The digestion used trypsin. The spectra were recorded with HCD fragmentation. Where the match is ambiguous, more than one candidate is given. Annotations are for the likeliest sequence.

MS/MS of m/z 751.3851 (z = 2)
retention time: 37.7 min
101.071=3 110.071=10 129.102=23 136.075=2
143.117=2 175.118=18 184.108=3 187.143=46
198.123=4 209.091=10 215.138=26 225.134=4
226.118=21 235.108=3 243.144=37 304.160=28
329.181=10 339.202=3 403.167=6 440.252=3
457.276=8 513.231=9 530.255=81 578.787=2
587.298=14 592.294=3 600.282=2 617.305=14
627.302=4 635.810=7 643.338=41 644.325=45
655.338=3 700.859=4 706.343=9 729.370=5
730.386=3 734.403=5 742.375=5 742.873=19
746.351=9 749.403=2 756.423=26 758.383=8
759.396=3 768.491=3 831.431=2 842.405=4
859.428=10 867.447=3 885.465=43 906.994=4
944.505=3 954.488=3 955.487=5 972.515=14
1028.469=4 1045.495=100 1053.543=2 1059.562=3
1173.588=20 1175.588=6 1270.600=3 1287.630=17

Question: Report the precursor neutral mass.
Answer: 1500.756 Da, which is the difference m/z − 1.00728 multiplied by 2.

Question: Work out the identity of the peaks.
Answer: 175.118 -> y1, 304.160 -> y2, 530.255 -> y4, 643.338 -> y5, 756.423 -> y6, 885.465 -> y7, 1045.495 -> y8, 1173.588 -> y9, 587.298 -> y9^2+, 1287.630 -> y10, 644.325 -> y10^2+, 700.859 -> y11^2+, 215.138 -> b2, 329.181 -> b3, 457.276 -> b4, 617.305 -> b5, 746.351 -> b6, 859.428 -> b7, 972.515 -> b8, 513.231 -> y4-17, 867.447 -> y7-18, 1028.469 -> y8-17, 578.787 -> y9-17^2+, 1270.600 -> y10-17, 635.810 -> y10-17^2+, 440.252 -> b4-17, 600.282 -> b5-17, 842.405 -> b7-17, 955.487 -> b8-17, 187.143 -> a2, 831.431 -> a7, 742.375 -> precursor-18^2+, 742.873 -> precursor-17^2+, 243.144 -> int(NK)

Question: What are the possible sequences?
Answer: TLNKC(cam)EILPEER (99%)

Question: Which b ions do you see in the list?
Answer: b2, b3, b4, b5, b6, b7 and b8.

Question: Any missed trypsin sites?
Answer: The count is 1, after K4.